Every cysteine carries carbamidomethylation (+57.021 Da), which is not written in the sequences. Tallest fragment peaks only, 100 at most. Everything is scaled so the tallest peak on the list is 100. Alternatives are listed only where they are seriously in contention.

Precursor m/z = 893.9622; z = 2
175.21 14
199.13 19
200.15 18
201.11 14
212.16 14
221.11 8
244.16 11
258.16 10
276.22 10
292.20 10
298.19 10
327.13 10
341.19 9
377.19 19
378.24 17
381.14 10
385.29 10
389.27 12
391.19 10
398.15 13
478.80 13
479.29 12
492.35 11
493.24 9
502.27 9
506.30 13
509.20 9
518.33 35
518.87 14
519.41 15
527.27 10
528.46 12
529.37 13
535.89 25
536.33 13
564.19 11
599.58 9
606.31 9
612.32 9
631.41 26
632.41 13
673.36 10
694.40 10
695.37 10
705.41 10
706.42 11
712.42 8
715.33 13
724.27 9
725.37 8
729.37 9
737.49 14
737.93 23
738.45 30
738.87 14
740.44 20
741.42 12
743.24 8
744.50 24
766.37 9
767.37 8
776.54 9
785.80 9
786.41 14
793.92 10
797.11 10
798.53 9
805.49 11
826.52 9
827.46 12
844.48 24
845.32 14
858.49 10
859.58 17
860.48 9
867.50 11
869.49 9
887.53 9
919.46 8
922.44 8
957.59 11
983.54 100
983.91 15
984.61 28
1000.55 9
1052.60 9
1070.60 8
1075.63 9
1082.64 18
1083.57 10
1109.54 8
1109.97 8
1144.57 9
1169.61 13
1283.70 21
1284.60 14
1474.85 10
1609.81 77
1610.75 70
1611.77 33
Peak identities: 244.16 (y2 +PK), 381.14 (y3 +H), 509.20 (y4 +Q), 983.54 (y8), 1082.64 (y9 +V), 1169.61 (y10 +S), 1283.70 (y11 +N), 793.92 (y14^2 +GFV), 258.16 (b3 +LSG), 705.41 (b7), 740.44 (y6-NH3), 869.49 (y7-NH3), 786.41 (b8-H2O), 377.19 (a4), 492.35 (y4-NH3 or y8^2), 741.42 (y6-NH3+i), 1083.57 (y9+i), 1284.60 (y11+i)
Match: LSGFVNSVPEFTQHPK
Confidence: 90%
Modified residues: none
Formula: C82H123N21O24
Precursor error: +2.7 ppm
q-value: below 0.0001
Precursor neutral mass: 1785.910 Da

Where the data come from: The biological material was derived from Nitrosopumilus maritimus SCM1. Mid-exponential cells; proteins extracted by modified bead-beating method, trypsin digested; LC-MS/MS on Dionex nanoLC coupled to Thermo Orbitrap Fusion. Experimental condition: strain: SCM1; material: whole cells; medium: trace metal clean medium with 1 mM ammonia. Proteins were subjected to digestion with trypsin. Measurements were performed with Orbitrap Fusion as the instrument. Expect fragment mass errors of up to 0.5 m/z.